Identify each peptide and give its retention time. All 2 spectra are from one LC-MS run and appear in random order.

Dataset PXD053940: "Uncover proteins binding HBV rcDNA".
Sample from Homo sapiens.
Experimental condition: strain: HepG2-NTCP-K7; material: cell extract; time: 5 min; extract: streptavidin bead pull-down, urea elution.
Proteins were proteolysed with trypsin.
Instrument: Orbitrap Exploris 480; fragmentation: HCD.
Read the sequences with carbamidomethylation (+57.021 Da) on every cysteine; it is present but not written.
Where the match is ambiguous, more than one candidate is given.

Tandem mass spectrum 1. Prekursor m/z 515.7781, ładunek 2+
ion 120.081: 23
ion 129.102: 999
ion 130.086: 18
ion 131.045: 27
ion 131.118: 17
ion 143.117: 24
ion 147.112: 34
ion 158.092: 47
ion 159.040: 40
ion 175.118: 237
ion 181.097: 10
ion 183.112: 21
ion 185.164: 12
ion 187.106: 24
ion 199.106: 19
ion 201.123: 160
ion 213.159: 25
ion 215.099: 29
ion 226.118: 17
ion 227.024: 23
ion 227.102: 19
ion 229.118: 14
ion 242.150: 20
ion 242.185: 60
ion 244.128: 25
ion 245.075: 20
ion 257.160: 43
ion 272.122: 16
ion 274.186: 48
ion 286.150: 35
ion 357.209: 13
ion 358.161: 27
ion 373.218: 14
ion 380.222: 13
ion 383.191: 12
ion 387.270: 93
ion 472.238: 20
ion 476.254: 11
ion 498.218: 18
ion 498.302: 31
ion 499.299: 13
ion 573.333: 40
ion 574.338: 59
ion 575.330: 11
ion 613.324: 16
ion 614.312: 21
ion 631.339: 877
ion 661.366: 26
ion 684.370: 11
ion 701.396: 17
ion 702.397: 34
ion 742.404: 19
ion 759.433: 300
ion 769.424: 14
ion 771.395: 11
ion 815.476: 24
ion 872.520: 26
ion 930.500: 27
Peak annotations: 175.118 y1, 274.186 y2, 387.270 y3, 631.339 y5, 759.433 y6, 380.222 y6 2+, 872.520 y7, 159.040 b1, 272.122 b2, 158.092 y1-NH3, 257.160 y2-NH3, 498.302 y4-H2O, 613.324 y5-H2O, 614.312 y5-NH3, 742.404 y6-NH3, 383.191 b3-NH3, 498.218 b4-NH3, 131.045 a1, 244.128 a2, 185.164 internal IV-CO, 213.159 internal IV, 242.185 internal LK, 245.075 internal DE, 358.161 internal DEI
Top hit: (carb)-DLKDEIVR
Confidence in the match: 0.90
Other contenders: nothing close
tR = 34.0 min

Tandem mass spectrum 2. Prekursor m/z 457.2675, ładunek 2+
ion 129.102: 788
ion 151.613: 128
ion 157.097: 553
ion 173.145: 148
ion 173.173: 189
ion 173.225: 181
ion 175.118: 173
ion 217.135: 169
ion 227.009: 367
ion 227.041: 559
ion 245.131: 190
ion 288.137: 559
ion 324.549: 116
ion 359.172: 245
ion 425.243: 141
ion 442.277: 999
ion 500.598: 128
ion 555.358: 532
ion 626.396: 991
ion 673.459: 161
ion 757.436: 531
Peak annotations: 175.118 y1, 442.277 y4, 555.358 y5, 626.396 y6, 757.436 y7, 157.097 b1, 288.137 b2, 359.172 b3, 425.243 y4-NH3, 129.102 a1
Top hit: (carb)-LMALGPIR
Confidence in the match: 0.85
Other contenders: nothing close
tR = 69.7 min